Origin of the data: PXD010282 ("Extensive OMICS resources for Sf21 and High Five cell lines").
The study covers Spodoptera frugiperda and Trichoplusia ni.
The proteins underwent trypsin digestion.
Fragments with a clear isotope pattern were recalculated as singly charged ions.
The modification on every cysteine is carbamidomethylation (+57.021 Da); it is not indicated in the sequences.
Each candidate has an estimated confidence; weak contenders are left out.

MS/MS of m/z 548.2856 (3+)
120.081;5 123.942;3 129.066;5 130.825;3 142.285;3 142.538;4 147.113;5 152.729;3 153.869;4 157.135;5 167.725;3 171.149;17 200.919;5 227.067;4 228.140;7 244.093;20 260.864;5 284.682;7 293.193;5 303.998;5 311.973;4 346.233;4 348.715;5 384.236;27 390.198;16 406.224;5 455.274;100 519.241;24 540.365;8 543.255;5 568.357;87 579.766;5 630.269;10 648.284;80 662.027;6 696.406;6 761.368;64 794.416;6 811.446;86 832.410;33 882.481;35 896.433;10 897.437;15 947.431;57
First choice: RQVALQDALEENEK [firm]
PTMs: none | Precursor mass error: +1.7 ppm | Backbone bonds with an ion: 10 of 13 | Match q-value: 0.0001 | Organism: Trichoplusia ni | Precursor neutral mass: 1641.835 Da | Order not shown by the fragments: R1-V3, N12-E13
Assignments:
147.11  y1
390.20  y3
519.24  y4
648.28  y5
761.37  y6
832.41  y7
947.43  y8
384.24  b3
455.27  b4
228.14  b4^2
568.36  b5
284.68  b5^2
348.72  b6^2
811.45  b7
406.22  b7^2
882.48  b8
630.27  y5-H2O
794.42  b7-NH3
540.37  a5
244.09  int. QD